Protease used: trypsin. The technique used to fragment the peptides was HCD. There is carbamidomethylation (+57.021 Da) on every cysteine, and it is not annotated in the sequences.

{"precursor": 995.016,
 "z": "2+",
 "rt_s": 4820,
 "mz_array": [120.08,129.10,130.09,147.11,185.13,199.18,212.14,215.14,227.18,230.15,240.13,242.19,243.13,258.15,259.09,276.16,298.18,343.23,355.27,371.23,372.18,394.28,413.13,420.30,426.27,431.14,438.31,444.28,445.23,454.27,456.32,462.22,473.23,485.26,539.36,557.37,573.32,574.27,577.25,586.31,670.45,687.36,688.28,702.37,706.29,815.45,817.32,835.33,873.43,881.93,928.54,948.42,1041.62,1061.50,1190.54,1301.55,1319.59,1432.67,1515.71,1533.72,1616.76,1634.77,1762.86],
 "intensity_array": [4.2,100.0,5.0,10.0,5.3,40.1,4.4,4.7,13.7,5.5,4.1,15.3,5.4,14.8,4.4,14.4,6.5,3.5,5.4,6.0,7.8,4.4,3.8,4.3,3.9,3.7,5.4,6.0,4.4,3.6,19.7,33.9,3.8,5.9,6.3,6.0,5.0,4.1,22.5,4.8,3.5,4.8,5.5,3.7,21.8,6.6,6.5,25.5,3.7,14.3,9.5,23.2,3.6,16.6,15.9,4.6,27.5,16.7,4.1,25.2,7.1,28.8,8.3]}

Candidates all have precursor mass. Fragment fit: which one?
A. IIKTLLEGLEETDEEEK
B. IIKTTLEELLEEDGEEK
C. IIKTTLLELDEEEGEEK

B
The counts of b and y ions that match are 9 for A, 22 for B and 14 for C.

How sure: secure, 99%
Identified fragments:
129.10: y1-18
130.09: y1-17
147.11: y1
199.18: a2
212.14: int. KT-18
215.14: int. TL
227.18: b2
230.15: int. KT
242.19: int. IK
243.13: int. LE
258.15: y2-18
259.09: int. EE
276.16: y2
343.23: int. IKT
355.27: b3
372.18: int. LEE
431.14: int. EEDG
438.31: b4-18
444.28: int. IKTT
445.23: int. TTLE
456.32: b4
462.22: y4
473.23: int. TLEE
485.26: int. LEEL
539.36: b5-18
557.37: b5
577.25: y5
670.45: b6
688.28: y6-18
706.29: y6
817.32: y7-18
835.33: y7
881.93: y15^2
928.54: b8
948.42: y8
1041.62: b9
1061.50: y9
1190.54: y10
1319.59: y11
1432.67: y12
1515.71: y13-18
1533.72: y13
1616.76: y14-18
1634.77: y14
1762.86: y15